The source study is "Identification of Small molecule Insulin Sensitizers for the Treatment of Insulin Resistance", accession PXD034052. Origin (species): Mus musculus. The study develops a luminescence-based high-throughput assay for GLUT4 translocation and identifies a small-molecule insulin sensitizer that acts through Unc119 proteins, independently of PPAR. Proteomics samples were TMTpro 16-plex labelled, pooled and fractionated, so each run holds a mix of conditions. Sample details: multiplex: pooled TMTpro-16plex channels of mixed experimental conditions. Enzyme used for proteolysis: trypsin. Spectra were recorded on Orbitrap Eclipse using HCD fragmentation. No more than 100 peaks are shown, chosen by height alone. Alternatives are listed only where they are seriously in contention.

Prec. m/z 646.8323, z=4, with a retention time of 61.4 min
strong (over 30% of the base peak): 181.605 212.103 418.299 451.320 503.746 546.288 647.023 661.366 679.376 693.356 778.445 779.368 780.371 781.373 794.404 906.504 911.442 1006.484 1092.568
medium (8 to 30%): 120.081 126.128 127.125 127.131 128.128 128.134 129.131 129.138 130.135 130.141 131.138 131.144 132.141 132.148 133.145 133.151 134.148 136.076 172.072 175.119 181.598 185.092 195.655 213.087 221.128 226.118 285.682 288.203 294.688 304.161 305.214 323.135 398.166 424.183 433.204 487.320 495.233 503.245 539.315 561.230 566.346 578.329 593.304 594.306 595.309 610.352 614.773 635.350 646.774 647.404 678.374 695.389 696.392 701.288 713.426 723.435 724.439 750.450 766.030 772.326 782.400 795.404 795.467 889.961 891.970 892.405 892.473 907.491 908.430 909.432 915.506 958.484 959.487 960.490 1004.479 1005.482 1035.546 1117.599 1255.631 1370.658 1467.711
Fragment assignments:
175.12: y1
304.16: y2
433.20: y3
546.29: y4
693.36: y5
794.40: y6
907.49: y7
1035.55: y9
1092.57: y10
1255.63: y11
1370.66: y12
1467.71: y13
418.30: b1
578.33: b2
679.38: b3
778.45: b4
906.50: b5
1117.60: b7
661.37: b3-18
750.45: a4
185.09: internal PD-28
212.10: internal PN
213.09: internal PD
226.12: internal QP
424.18: internal PNPD
561.23: internal PDYGGA
120.08: immonium F
136.08: immonium Y
305.21: tag ion
126.13: reporter
127.13: reporter
127.13: reporter
128.13: reporter
128.13: reporter
129.13: reporter
129.14: reporter
130.14: reporter
130.14: reporter
131.14: reporter
131.14: reporter
132.14: reporter
132.15: reporter
133.15: reporter
133.15: reporter
134.15: reporter
795.40: y6+i
Matches:
  [TMTpro]-IC[Carbamidomethyl]TVQPNPDYGGAITFLEER: almost certain, 99%
Molecular formula: C108[13C]7H179N27[15N]2O36S
Intensity explained: 54%
Protein's organism: Mus musculus
Observed mass: 2583.300 Da
Order taken from the database: P6-N7, G12-A13